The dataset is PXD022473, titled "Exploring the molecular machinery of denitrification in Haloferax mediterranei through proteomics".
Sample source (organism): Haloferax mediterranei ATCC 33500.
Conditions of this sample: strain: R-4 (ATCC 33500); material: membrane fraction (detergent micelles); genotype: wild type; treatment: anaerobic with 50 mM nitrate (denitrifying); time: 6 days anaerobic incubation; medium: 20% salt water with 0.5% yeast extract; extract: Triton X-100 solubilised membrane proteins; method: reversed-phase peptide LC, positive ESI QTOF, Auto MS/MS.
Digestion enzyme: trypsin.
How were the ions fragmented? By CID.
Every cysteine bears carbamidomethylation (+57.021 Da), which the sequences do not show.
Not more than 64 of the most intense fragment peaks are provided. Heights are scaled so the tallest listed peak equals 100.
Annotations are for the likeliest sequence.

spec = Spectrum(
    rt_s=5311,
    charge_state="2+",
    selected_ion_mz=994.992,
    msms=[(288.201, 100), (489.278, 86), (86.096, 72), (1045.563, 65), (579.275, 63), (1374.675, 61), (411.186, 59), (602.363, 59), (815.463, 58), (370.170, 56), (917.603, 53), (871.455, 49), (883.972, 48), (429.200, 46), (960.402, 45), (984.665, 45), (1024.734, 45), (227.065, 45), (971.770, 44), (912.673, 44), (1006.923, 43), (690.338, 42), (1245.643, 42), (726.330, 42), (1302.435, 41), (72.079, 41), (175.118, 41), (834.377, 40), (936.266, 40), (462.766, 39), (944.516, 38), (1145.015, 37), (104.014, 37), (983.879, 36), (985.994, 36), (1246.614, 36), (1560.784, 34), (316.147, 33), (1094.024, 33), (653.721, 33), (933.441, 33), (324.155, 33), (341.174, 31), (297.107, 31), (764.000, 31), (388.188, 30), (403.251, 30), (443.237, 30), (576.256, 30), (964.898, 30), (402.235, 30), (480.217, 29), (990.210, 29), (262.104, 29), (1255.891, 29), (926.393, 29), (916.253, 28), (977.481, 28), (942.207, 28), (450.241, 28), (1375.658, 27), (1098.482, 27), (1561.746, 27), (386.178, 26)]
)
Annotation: [(175.118, "y1 +R"), (288.201, "y2 +I"), (489.278, "y4 +SN"), (602.363, "y5 +L"), (815.463, "y7 +NV"), (944.516, "y8 +E"), (1045.563, "y9 +T"), (1245.643, "y11 +AE"), (1374.675, "y12 +E"), (1560.784, "y14 +SV"), (429.200, "b4"), (411.186, "b4-H2O"), (726.330, "b7-H2O"), (985.994, "parent-H2O 2+"), (316.147, "internal SVE"), (72.079, "imm. V"), (86.096, "imm. L/I")]
Possible identities:
- EEGLSVEAETENVLSNIR (confidence 99%)
Theoretical neutral mass: 1987.9698 Da; Intensity explained: 35%; Bonds covered: 10 of 17; Source protein: Aminopeptidase P family protein (pepQ, I3R4C8); Location: 125-142; Neutral mass: 1987.969 Da